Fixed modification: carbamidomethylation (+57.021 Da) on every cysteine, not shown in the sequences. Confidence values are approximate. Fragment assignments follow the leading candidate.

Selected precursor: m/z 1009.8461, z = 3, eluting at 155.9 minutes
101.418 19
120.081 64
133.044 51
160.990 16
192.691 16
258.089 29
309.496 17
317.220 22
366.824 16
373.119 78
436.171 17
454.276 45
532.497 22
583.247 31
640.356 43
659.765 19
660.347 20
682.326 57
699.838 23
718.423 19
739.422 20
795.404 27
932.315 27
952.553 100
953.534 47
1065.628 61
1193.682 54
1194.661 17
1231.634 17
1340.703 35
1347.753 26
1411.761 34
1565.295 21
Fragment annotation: imm. F (120.08), imm. C(cam) (133.04), int(PC) (258.09), y3 (317.22), b3 (373.12), y4 (454.28), b5 (583.25), y5 (640.36), b6 (682.33), y6 (739.42), b7 (795.40), y9 (952.55), y10 (1065.63), y12 (1193.68), y13 (1340.70), y14-CH4SO (1347.75), y14 (1411.76)
Top candidate: DPCPIVILNDFGGAFAM[+15.9949]GAIGGVVWHGIK, 90%
Calculated mass: 3026.5147 Da; Precursor error: +0.6 ppm; Share of listed intensity explained: 70%; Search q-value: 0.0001; Organism: Saccharomyces cerevisiae

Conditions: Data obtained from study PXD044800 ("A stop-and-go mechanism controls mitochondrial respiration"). The sample under study is from Saccharomyces cerevisiae. Sample details: material: mitochondria. The enzyme used for digestion was trypsin. Mass spectrometer: Orbitrap Exploris 480.